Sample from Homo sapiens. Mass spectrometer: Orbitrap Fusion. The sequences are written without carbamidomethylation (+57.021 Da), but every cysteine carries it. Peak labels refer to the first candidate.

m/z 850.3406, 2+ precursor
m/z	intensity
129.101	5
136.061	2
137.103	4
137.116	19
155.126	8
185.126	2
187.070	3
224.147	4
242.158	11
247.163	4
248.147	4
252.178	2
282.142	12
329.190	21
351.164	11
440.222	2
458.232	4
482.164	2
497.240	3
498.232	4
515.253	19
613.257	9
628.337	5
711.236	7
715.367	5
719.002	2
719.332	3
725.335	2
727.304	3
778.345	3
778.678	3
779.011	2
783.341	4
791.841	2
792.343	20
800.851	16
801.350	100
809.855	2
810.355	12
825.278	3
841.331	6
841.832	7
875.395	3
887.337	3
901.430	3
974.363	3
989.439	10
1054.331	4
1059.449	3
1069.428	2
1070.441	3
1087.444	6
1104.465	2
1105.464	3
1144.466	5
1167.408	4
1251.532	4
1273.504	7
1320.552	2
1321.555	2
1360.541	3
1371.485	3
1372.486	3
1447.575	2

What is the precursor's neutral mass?
Take the m/z, subtract 1.00728, multiply what remains by 2, and you get 1698.667 Da.

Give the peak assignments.
155.126 y1 +K(+8.01); 242.158 y2 +S; 329.190 y3 +S; 458.232 y4 +E; 515.253 y5 +G; 628.337 y6 +L; 715.367 y7 +S; 875.395 y8 +C; 989.439 y9 +N; 1104.465 y10 +D; 1251.532 y11 +F; 282.142 b2 +R(+10.01)D; 711.236 b5 +S(+79.97)FD; 825.278 b6 +N; 1371.485 b11; 137.116 y1-H2O; 224.147 y2-H2O; 440.222 y4-H2O; 497.240 y5-H2O; 1320.552 y12-H3PO4; 351.164 b3-H3PO4; 498.232 b4-H3PO4; 613.257 b5-H3PO4; 727.304 b6-H3PO4; 887.337 b7-H3PO4; 974.363 b8-H3PO4; 1054.331 b8-H2O; 1087.444 b9-H3PO4; 1167.408 b9-H2O; 1144.466 b10-H3PO4; 1273.504 b11-H3PO4; 1360.541 b12-H3PO4; 1447.575 b13-H3PO4; 801.350 precursor-H3PO4²⁺; 841.331 precursor-H2O²⁺; 187.070 internal GE; 841.832 precursor-H2O²⁺ isotope; 1105.464 y10 isotope; 1321.555 y12-H3PO4 isotope; 1372.486 b11 isotope

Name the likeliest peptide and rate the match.
R(+10.01)DS(+79.97)FDNCSLGESSK(+8.01)
P(correct): 0.99

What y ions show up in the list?
y1, y2, y3, y4, y5, y6, y7, y8, y9, y10 and y11.

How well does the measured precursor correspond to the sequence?
Calc. m/z 850.3411, error -0.5 ppm.

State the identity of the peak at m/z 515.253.
m/z: 515.253 | Ion: y5 | Description: the last 5 residues (GESSK), charge 1+

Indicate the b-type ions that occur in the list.
b2, b5, b6 and b11.